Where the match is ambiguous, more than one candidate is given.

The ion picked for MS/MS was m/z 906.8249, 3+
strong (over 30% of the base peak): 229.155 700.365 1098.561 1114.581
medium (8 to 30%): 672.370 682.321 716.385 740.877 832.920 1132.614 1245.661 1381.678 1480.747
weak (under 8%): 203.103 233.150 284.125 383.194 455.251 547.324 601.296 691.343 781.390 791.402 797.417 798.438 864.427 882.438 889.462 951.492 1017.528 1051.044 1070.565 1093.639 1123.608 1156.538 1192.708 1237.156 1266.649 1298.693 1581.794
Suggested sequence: LGGSIVKGGPVQVLEDEELKSQPEPL (prob. 0.60)
Fragment annotation: 229.155 (y2) | 1245.661 (b24^2) | 1132.614 (b22^2) | 455.251 (y4) | 547.324 (b12^2) | 798.438 (y7) | 1192.708 (b13) | 1123.608 (b22-H2O^2) | 1093.639 (b12) | 1237.156 (b24-NH3^2)

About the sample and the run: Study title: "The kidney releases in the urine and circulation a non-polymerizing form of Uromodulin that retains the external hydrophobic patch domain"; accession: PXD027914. Source species: Homo sapiens. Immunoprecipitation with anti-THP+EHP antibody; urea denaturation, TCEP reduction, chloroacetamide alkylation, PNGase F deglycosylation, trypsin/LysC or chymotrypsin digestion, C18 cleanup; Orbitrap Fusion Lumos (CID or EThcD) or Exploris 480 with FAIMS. Sample conditions: method: Orbitrap Fusion Lumos, chymotrypsin digest, EThcD. The digestion used chymotrypsin. Ions fragmented via HCD.